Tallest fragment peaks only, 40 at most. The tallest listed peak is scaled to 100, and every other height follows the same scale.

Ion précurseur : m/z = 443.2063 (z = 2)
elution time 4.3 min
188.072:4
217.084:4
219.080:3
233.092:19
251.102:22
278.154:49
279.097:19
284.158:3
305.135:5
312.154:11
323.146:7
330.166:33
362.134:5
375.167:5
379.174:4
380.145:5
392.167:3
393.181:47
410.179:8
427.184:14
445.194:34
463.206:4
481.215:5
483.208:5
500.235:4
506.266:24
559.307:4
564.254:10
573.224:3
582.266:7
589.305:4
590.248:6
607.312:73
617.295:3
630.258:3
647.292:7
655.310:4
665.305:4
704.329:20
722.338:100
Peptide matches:
- YDTIDMK, probability 99%
PTMs: none
Chemical formula: C38H60N8O14S
Calculated monoisotopic mass: 884.3950 Da
Matched intensity: 77%
Bond coverage: 5 of 6
Residues the ladder does not order: M6-K7
Assignments: 278.154 (y2 +MK), 393.181 (y3 +D), 506.266 (y4 +I), 607.312 (y5 +T), 722.338 (y6 +D), 279.097 (b2 +YD), 380.145 (b3 +T), 375.167 (y3-H2O), 589.305 (y5-H2O), 704.329 (y6-H2O), 362.134 (b3-H2O), 590.248 (b5-H2O), 251.102 (a2), 217.084 (internal DT), 312.154 (internal DTI-H2O), 330.166 (internal DTI), 445.194 (internal DTID)

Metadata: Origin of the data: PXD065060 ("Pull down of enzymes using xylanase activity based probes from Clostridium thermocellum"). The analysed material came from Acetivibrio thermocellus DSM 2360. Sample details: strain: DSM 2360; material: secretome; medium: MTC medium with cellobiose. Proteolysis: trypsin. The data come from timsTOF HT.